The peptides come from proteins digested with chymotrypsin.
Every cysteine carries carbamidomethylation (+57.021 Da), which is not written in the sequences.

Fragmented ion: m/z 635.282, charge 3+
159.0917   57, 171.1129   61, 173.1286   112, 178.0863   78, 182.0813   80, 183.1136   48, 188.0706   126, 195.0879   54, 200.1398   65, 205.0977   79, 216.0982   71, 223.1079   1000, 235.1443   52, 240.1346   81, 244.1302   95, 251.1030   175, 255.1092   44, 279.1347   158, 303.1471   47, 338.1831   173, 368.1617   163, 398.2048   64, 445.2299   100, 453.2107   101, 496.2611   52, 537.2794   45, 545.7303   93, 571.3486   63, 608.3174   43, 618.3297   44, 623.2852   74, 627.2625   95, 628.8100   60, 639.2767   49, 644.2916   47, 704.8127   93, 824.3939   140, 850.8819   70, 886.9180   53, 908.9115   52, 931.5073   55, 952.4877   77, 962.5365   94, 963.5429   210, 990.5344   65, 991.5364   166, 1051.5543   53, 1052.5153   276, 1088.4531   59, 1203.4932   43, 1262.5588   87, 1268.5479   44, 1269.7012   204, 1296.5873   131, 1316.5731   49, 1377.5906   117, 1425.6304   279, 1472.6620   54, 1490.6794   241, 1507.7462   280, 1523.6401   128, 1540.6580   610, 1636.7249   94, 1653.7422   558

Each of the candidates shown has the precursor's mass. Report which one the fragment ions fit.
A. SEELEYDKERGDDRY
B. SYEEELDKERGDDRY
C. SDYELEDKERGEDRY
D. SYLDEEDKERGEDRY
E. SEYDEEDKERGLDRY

Choice D, SYLDEEDKERGEDRY.

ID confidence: firm
Peak identities:
mz,ion
182.0813,y1
223.1079,a2
244.1302,internal-DK
251.1030,b2
338.1831,y2
453.2107,y3
639.2767,y5
908.9115,y14^2
1052.5153,y8
1296.5873,y10
1425.6304,y11
1523.6401,y12-NH3
1540.6580,y12
1636.7249,y13-NH3
1653.7422,y13